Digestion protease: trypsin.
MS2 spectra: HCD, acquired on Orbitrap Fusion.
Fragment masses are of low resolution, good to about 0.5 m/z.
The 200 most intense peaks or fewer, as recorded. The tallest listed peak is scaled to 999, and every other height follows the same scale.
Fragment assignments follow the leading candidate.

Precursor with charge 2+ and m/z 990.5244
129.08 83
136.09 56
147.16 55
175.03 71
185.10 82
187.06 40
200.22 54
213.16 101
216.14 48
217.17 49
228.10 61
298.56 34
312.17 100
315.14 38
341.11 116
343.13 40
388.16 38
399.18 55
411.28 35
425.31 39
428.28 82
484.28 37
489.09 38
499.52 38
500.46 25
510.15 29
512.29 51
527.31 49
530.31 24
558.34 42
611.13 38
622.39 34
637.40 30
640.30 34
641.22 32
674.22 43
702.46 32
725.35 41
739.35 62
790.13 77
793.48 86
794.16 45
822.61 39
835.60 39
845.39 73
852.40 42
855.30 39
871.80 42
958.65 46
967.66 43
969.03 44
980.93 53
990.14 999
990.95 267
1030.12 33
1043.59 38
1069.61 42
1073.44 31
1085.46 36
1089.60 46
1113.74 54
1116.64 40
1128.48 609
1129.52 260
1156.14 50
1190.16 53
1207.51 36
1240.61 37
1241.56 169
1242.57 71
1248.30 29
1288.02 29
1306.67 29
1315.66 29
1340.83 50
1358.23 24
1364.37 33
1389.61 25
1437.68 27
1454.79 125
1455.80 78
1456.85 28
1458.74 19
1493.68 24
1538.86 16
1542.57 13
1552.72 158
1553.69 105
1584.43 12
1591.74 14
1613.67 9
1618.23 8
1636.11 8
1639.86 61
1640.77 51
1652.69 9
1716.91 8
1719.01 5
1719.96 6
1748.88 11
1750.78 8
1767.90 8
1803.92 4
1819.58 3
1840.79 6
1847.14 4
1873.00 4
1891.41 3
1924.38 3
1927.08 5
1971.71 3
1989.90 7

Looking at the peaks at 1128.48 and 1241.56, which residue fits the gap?
With a residue mass of 113.08, leucine or isoleucine (L/I) matches the gap of 113.08.

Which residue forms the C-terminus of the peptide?
Alanine [A].

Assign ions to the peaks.
y6 (558.34) | y9 +SEA (845.39) | y12 +PAD (1128.48) | y13 +I (1241.56) | y14 +V (1340.83) | y16 +PD (1552.72) | y17 +S (1639.86) | b2 +IV (213.16) | b3 +Q (341.11) | b4 +S (428.28) | b6 +PD (640.30) | b7 +V (739.35) | b8 +I (852.40) | y5-NH3 (484.28) | y15-H2O (1437.68) | y18-NH3 (1750.78) | b4-NH3 (411.28) | b6-H2O (622.39) | b19-H2O (1873.00) | a2 or y2-H2O (185.10) | y12 M+1 (1129.52) | y13 M+1 (1242.57) | y16 M+1 (1553.69) | y17 M+1 (1640.77)

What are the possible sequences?
1. IVQSPDVIPADSEAGRAALA (high)